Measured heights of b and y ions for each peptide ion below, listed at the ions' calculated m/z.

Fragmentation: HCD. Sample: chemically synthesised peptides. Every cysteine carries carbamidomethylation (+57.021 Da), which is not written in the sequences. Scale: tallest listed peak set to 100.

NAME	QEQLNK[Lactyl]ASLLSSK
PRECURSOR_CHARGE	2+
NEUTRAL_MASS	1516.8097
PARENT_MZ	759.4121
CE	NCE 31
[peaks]
147.1128 [100] = y1
234.1448 [58] = y2
258.1085 [35] = b2
321.1768 [87] = y3
386.1670 [51] = b3
434.2609 [45] = y4
442.7272 [8] = b7++
486.2433 [15] = b8++
499.2511 [19] = b4
510.2902 [12] = y9++
547.3450 [17] = y5
613.2940 [9] = b5
630.8615 [4] = y11++
634.3770 [65] = y6
705.4141 [75] = y7
813.4101 [4] = b6
884.4472 [2] = b7
905.5302 [22] = y8
1019.5731 [47] = y9
1132.6572 [18] = y10
1260.7158 [27] = y11
1389.7584 [6] = y12

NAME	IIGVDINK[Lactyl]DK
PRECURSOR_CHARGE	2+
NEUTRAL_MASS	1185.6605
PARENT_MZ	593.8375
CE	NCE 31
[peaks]
147.1128 [6] = y1
227.1754 [28] = b2
262.1397 [3] = y2
284.1969 [24] = b3
383.2653 [1] = b4
452.2427 [2] = y7++
462.2558 [12] = y3
480.7535 [1] = y8++
498.2922 [4] = b5
576.2988 [18] = y4
611.3763 [1] = b6
689.3828 [12] = y5
725.4192 [1] = b7
804.4098 [31] = y6
903.4782 [6] = y7
960.4996 [100] = y8
1073.5837 [7] = y9

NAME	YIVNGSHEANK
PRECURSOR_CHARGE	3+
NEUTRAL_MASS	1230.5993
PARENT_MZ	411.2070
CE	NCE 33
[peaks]
147.1128 [100] = y1
261.1557 [46] = y2
277.1547 [51] = b2
299.6508 [32] = y5++
332.1928 [52] = y3
343.1668 [20] = y6++
371.6776 [79] = y7++
461.2354 [57] = y4
598.2944 [54] = y5
685.3264 [52] = y6
742.3478 [83] = y7

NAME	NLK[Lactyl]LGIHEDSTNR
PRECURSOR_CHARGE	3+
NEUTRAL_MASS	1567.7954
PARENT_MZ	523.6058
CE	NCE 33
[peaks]
175.1190 [23] = y1
228.1343 [14] = b2
289.1619 [3] = y2
390.2096 [4] = y3
428.2504 [27] = b3
429.6887 [100] = y7++
477.2416 [44] = y4
486.2307 [11] = y8++
514.7414 [53] = y9++
571.2834 [81] = y10++
592.2686 [39] = y5
671.3415 [91] = y11++
721.3111 [71] = y6
727.8835 [8] = y12++
858.3701 [69] = y7
971.4541 [9] = y8
1028.4756 [39] = y9
1141.5596 [6] = y10

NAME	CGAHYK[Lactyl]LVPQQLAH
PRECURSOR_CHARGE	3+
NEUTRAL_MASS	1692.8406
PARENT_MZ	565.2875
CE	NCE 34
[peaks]
156.0768 [37] = y1
227.1139 [13] = y2
340.1979 [11] = y3
347.1876 [43] = y6++
396.7218 [1] = y7++
468.2565 [18] = y4
549.7737 [8] = b9++
596.3151 [9] = y5
693.3679 [100] = y6
792.4363 [4] = y7
905.5203 [2] = y8

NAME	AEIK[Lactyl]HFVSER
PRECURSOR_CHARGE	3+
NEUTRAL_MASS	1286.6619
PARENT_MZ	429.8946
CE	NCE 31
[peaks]
175.1190 [38] = y1
196.1004 [1] = y3++
201.0870 [72] = b2
245.6346 [2] = y4++
304.1616 [9] = y2
314.1711 [1] = b3
319.1689 [4] = y5++
326.1767 [2] = b5++
387.6983 [83] = y6++
391.1936 [77] = y3
449.2451 [2] = b7++
487.7563 [100] = y7++
490.2620 [51] = y4
514.2871 [1] = b4
544.2984 [55] = y8++
557.2824 [2] = b9++
608.8196 [22] = y9++
637.3304 [76] = y5
651.3461 [5] = b5
774.3893 [93] = y6
798.4145 [2] = b6
897.4828 [1] = b7
974.5054 [15] = y7

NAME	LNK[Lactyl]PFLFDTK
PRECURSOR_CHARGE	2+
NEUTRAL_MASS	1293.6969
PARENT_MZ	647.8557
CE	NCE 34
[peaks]
147.1128 [7] = y1
228.1343 [14] = b2
248.1605 [27] = y2
363.1874 [12] = y3
428.2504 [34] = b3
434.2342 [3] = y7++
510.2558 [20] = y4
534.2922 [5] = y8++
623.3399 [16] = y5
672.3715 [1] = b5
770.4083 [13] = y6
785.4556 [1] = b6
867.4611 [100] = y7
932.5240 [2] = b7
1067.5771 [14] = y8
1181.6201 [3] = y9

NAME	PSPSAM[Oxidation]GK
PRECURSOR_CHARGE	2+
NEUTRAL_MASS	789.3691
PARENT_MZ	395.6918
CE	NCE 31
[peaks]
147.1128 [1] = y1
185.0921 [76] = b2
204.1343 [1] = y2
255.1230 [1] = y5++
303.6494 [84] = y6++
347.1654 [7] = y7++
351.1697 [6] = y3
422.2068 [8] = y4
440.2140 [1] = b5
509.2388 [15] = y5
606.2916 [100] = y6
644.2708 [1] = b7
693.3236 [20] = y7

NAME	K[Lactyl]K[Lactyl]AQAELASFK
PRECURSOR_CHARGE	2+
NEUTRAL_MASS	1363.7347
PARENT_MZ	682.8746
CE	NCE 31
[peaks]
147.1128 [100] = y1
283.1708 [3] = y5++
294.1812 [20] = y2
381.2133 [20] = y3
401.2395 [49] = b2
452.2504 [25] = y4
472.2766 [40] = b3
565.3344 [25] = y5
582.8166 [3] = y10++
600.3351 [8] = b4
671.3723 [1] = b5
694.3770 [28] = y6
765.4141 [40] = y7
893.4727 [22] = y8
964.5098 [62] = y9
984.5360 [1] = b8
1164.6259 [24] = y10

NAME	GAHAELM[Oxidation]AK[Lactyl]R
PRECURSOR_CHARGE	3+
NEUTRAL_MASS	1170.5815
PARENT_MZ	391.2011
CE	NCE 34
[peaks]
129.0659 [1] = b2
175.1190 [23] = y1
266.1248 [1] = b3
297.1574 [1] = y4++
337.1619 [1] = b4
375.2350 [1] = y2
446.2722 [3] = y3
466.2045 [5] = b5
593.3076 [100] = y4

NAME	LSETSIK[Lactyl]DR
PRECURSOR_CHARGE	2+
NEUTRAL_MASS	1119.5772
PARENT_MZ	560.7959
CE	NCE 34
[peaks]
175.1190 [45] = y1
201.1234 [27] = b2
290.1459 [13] = y2
302.1767 [2] = y4++
330.1660 [3] = b3
345.6927 [1] = y5++
396.2165 [2] = y6++
431.2137 [2] = b4
490.2620 [54] = y3
504.2538 [1] = y8++
603.3461 [38] = y4
690.3781 [75] = y5
791.4258 [100] = y6
920.4683 [78] = y7
1007.5004 [94] = y8

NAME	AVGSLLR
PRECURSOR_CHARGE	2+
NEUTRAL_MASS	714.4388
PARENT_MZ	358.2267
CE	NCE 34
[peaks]
171.1128 [2] = b2
175.1190 [100] = y1
228.1343 [10] = b3
288.2030 [3] = y2
315.1663 [2] = b4
401.2871 [5] = y3
488.3191 [6] = y4
545.3406 [2] = y5

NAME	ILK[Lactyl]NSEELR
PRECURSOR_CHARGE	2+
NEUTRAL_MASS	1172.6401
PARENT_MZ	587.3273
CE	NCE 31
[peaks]
175.1190 [32] = y1
227.1754 [33] = b2
288.2030 [20] = y2
379.2082 [1] = b6++
417.2456 [12] = y3
427.2915 [17] = b3
474.2433 [33] = y7++
530.7853 [14] = y8++
541.3344 [1] = b4
546.2882 [10] = y4
633.3203 [40] = y5
747.3632 [100] = y6
886.4517 [2] = b7
947.4792 [98] = y7
999.5357 [1] = b8
1060.5634 [19] = y8